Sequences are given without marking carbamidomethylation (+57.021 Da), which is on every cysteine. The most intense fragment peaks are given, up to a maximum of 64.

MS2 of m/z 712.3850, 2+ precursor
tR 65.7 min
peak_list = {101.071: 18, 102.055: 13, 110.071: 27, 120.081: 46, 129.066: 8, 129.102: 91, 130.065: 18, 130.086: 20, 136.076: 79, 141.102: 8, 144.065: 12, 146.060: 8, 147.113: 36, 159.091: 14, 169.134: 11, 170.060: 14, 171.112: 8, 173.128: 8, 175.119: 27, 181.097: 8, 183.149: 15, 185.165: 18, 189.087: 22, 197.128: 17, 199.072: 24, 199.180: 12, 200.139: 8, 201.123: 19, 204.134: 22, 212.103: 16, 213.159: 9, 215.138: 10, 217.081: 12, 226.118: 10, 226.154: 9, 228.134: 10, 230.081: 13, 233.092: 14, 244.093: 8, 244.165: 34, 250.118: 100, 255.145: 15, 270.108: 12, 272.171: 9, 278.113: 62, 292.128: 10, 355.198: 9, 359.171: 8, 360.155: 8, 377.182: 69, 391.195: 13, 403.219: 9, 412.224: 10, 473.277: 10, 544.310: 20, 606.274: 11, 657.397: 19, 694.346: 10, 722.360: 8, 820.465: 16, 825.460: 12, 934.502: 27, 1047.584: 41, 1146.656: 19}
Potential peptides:
#1 NYVLNYLATQPK (prob. 0.99)
Formula: C66H102N16O19
Protein: Importin N-terminal domain-containing protein (100122978, A0A7M7M790)
Location: 87-98
Order not fixed by the main ion series: N1-Y2, T9-Q10
Fragment annotation: 250.12 = a2 | 129.10 = y1-H2O | 136.08 = immonium Y | 377.18 = b3 | 278.11 = b2 | 1047.58 = y9 | 147.11 = y1 | 244.17 = y2 | 934.50 = y8 | 130.09 = y1-NH3 | 544.31 = y5 | 657.40 = y6 | 1146.66 = y10 | 101.07 = immonium Q | 185.17 = internal VL-CO | 820.47 = y7 | 391.20 = internal LNY | 226.12 = internal QP | 228.13 = internal LN | 473.28 = y4 | 213.16 = internal VL | 355.20 = y3-NH3 | 226.15 = y2-H2O | 200.14 = internal LN-CO | 359.17 = b3-H2O | 360.16 = b3-NH3

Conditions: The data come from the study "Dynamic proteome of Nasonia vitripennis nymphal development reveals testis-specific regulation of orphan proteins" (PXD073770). Material from Nasonia vitripennis was analysed. Digestion of the proteins employed trypsin. The spectra were recorded on Q Exactive HF.